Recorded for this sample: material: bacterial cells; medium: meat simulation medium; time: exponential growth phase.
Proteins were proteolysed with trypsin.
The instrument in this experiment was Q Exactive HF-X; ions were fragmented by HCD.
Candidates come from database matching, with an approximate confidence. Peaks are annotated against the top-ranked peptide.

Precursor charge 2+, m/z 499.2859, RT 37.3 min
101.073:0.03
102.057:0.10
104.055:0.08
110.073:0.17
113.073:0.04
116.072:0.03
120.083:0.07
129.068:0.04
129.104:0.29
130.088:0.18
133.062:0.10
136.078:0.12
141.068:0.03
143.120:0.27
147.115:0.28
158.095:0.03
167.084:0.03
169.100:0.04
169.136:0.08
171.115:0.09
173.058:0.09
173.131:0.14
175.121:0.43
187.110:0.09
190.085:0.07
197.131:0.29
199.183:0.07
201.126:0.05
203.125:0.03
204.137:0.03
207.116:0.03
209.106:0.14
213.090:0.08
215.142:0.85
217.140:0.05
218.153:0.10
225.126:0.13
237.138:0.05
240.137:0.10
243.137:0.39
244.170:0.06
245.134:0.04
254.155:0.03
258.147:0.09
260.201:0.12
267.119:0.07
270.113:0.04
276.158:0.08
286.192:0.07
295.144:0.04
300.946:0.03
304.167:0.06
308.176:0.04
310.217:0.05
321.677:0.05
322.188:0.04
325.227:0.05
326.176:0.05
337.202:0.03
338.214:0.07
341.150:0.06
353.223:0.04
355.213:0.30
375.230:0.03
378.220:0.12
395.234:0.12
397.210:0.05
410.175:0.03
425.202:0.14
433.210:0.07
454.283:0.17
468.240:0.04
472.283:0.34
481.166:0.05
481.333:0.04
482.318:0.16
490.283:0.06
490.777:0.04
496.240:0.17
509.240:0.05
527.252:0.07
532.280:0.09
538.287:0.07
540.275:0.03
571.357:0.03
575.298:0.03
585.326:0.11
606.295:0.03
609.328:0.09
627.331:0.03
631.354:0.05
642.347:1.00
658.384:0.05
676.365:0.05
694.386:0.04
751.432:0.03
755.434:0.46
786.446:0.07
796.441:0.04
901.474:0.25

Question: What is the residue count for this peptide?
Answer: Peptide length = 9 residues.

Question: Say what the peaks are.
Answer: 102.057: a1; 104.055: imm M; 110.073: imm H; 129.104: y1-H2O; 130.088: y1-NH3; 143.120: IG-CO internal; 147.115: y1; 171.115: IG internal; 201.126: y2-NH3; 209.106: HA internal; 215.142: a2; 218.153: y2; 225.126: b2-H2O; 237.138: VH internal; 243.137: b2; 308.176: VHA internal; 321.677: y6²⁺; 337.202: y3-H2O; 338.214: b3-H2O; 355.213: y3; 378.220: y7²⁺; 395.234: b4-H2O; 425.202: GMVH internal; 454.283: y4; 490.283: prec-H2O²⁺; 490.777: prec-NH3²⁺; 585.326: y5; 642.347: y6; 755.434: y7

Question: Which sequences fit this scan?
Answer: ELIGMVHAK
Certainty: 99%

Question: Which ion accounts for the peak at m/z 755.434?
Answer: The peak at m/z 755.434 is y7: the last 7 residues (IGMVHAK), charge 1+.

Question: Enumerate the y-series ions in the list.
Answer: y1, y2, y3, y4, y5, y6 and y7.

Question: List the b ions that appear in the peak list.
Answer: b2.